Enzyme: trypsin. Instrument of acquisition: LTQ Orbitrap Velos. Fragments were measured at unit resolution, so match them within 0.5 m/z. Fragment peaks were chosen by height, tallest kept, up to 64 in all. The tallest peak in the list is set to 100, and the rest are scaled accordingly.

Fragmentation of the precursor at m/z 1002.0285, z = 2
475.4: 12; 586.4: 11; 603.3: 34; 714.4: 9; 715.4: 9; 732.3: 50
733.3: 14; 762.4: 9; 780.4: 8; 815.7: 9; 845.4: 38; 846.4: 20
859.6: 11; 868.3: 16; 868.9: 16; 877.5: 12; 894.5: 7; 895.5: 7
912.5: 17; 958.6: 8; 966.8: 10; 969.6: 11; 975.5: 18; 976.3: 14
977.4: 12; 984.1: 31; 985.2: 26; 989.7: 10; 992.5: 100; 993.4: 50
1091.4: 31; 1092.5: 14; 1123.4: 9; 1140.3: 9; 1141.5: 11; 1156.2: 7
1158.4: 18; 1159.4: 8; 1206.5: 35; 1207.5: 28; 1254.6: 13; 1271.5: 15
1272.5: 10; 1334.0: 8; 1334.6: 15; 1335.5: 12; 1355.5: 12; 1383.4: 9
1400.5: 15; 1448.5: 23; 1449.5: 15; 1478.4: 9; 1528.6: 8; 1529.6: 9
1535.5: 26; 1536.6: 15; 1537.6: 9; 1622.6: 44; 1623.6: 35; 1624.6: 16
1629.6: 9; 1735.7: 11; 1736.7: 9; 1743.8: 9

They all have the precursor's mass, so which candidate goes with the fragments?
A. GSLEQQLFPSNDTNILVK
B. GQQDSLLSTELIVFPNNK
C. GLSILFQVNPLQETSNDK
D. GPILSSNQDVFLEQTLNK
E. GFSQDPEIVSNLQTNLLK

Option D: GPILSSNQDVFLEQTLNK.

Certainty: 99%
Ion assignments: {"603.3": "y5", "732.3": "y6", "845.4": "y7", "992.5": "y8", "1091.4": "y9", "1206.5": "y10", "1334.6": "y11", "1448.5": "y12", "1535.5": "y13", "1622.6": "y14", "1735.7": "y15", "868.3": "y15^2", "912.5": "b9", "1158.4": "b11", "1271.5": "b12", "1400.5": "b13", "1528.6": "b14", "1629.6": "b15", "780.4": "b8-NH3", "894.5": "b9-H2O", "1140.3": "b11-H2O", "1141.5": "b11-NH3", "1254.6": "b12-NH3", "1383.4": "b13-NH3", "733.3": "y6+i", "846.4": "y7+i", "993.4": "y8+i", "1092.5": "y9+i", "1159.4": "b11+i", "1207.5": "y10+i", "1272.5": "b12+i", "1335.5": "y11+i", "1449.5": "y12+i", "1529.6": "b14+i", "1536.6": "y13+i", "1623.6": "y14+i", "1736.7": "y15+i"}